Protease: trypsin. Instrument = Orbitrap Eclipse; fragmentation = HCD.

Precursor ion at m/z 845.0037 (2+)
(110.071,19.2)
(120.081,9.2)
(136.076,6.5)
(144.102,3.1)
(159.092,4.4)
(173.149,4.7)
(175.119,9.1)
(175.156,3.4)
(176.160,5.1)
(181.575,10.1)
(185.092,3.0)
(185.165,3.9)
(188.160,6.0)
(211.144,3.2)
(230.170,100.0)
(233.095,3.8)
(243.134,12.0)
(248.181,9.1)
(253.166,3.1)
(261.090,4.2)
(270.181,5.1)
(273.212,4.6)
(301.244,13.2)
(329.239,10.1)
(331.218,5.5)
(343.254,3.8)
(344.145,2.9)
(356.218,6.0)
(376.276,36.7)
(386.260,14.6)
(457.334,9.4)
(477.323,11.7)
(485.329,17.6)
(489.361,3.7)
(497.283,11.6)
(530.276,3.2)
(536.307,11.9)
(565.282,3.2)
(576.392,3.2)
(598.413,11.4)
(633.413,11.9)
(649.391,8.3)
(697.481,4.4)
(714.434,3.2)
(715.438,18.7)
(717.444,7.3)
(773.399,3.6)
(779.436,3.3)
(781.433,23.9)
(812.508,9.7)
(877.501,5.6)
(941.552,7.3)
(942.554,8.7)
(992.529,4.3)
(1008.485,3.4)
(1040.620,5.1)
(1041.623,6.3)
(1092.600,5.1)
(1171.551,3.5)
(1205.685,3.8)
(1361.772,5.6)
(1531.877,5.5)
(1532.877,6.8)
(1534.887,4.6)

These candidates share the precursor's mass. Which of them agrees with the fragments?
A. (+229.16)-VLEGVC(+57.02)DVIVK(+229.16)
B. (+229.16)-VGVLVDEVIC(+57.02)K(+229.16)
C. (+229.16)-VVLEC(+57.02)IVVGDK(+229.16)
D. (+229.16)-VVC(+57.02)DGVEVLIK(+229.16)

B

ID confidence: 0.99
Peak labels: intact tag = 230.170, internal-GVL = 270.181, a1 = 301.244, b1 = 329.239, internal-VDE = 344.145, y1 = 376.276, b2 = 386.260, a3 = 457.334, b3 = 485.329, y2 = 536.307, b4 = 598.413, y3 = 649.391, b5 = 697.481, b6 = 812.508, y5 = 877.501, b7 = 941.552, b7 isotope = 942.554, y6 = 992.529, b8 = 1040.620, b8 isotope = 1041.623